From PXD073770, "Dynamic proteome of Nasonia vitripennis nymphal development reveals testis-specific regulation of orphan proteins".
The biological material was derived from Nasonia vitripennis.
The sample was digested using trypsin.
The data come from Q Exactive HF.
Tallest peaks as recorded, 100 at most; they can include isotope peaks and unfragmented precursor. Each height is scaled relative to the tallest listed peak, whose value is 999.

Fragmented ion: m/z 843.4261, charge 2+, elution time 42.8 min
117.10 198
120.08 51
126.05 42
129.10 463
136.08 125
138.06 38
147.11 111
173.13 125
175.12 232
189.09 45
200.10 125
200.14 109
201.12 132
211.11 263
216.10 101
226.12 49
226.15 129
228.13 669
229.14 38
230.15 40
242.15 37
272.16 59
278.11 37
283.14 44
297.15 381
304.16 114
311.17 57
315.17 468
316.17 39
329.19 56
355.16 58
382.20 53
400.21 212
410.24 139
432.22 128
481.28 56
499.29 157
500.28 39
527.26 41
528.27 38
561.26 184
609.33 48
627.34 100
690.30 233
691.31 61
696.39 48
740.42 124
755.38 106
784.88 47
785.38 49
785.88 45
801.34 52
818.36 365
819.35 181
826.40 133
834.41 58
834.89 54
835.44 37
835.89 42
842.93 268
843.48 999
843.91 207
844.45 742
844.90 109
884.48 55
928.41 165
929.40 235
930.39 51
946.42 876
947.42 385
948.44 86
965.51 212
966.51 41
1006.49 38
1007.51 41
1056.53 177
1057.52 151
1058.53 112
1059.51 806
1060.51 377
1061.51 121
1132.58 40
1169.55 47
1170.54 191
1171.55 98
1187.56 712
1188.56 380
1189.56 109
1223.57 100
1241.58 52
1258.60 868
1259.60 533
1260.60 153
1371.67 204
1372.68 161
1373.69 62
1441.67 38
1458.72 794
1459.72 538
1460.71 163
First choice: VQSLAQIQQEEQER
P(correct): 0.99
Next best: none
Molecular formula: C69H116N22O27 | Calculated monoisotopic mass: 1684.8380 Da | Matched intensity: 68% | Bonds covered: 12 of 13 | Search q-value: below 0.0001 | Neutral mass: 1684.838 Da | Residues whose order the peaks leave open: V1-Q2
Annotated peaks: 175.12 -> y(1), 304.16 -> y(2), 432.22 -> y(3), 561.26 -> y(4), 690.30 -> y(5), 818.36 -> y(6), 946.42 -> y(7), 1059.51 -> y(8), 1187.56 -> y(9), 1258.60 -> y(10), 1371.67 -> y(11), 1458.72 -> y(12), 228.13 -> b(2), 315.17 -> b(3), 499.29 -> b(5), 627.34 -> b(6), 740.42 -> b(7), 801.34 -> y(6)-NH3, 928.41 -> y(7)-H2O, 929.40 -> y(7)-NH3, 1169.55 -> y(9)-H2O, 1170.54 -> y(9)-NH3, 1241.58 -> y(10)-NH3, 784.88 -> y(13)-H2O++, 785.38 -> y(13)-NH3++, 211.11 -> b(2)-NH3, 297.15 -> b(3)-H2O, 410.24 -> b(4)-H2O, 481.28 -> b(5)-H2O, 609.33 -> b(6)-H2O, 200.14 -> a(2), 834.41 -> parent-H2O++, 173.13 -> internal SL-CO, 200.10 -> internal AQ, 201.12 -> internal SL, 216.10 -> internal QS, 272.16 -> internal SLA, 400.21 -> internal QSLA, 229.14 -> b(2) M+1, 316.17 -> b(3) M+1, 691.31 -> y(5) M+1, 785.88 -> y(13)-NH3++ M+1, 947.42 -> y(7) M+1, 1060.51 -> y(8) M+1, 1188.56 -> y(9) M+1, 1189.56 -> y(9) M+2, 1259.60 -> y(10) M+1, 1260.60 -> y(10) M+2, 1372.68 -> y(11) M+1, 1373.69 -> y(11) M+2, 1459.72 -> y(12) M+1, 1460.71 -> y(12) M+2